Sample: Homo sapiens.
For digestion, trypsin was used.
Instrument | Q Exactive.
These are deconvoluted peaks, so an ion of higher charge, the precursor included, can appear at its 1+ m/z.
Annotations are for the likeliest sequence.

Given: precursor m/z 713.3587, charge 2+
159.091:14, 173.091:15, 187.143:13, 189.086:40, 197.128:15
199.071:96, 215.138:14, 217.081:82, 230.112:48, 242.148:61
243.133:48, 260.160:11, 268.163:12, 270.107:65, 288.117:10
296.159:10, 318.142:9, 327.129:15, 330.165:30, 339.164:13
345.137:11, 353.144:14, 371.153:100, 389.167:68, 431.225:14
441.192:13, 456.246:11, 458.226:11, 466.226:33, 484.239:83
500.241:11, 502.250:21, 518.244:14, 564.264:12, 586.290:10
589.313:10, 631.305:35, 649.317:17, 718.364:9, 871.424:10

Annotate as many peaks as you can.
- 260.160: y2
- 589.313: y5
- 217.081: b2
- 288.117: b3
- 389.167: b4
- 502.250: b5
- 649.317: b6
- 242.148: y2-H2O
- 243.133: y2-NH3
- 458.226: y4-H2O
- 199.071: b2-H2O
- 270.107: b3-H2O
- 371.153: b4-H2O
- 484.239: b5-H2O
- 631.305: b6-H2O
- 189.086: a2
- 173.091: TA internal
- 187.143: TL-CO internal
- 197.128: TL-H2O internal
- 215.138: TL internal
- 230.112: TQ internal
- 327.129: DTQ-H2O internal
- 330.165: TLD internal
- 345.137: DTQ internal

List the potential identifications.
DTATLFSTLDTQL (almost certain)

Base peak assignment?
m/z 371.153 corresponds to b4-H2O, i.e. the first 4 residues (DTAT), charge 1+ after loss of water.

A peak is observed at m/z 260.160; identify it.
m/z: 260.160 | Ion: y2 | Description: the last 2 residues (QL), charge 1+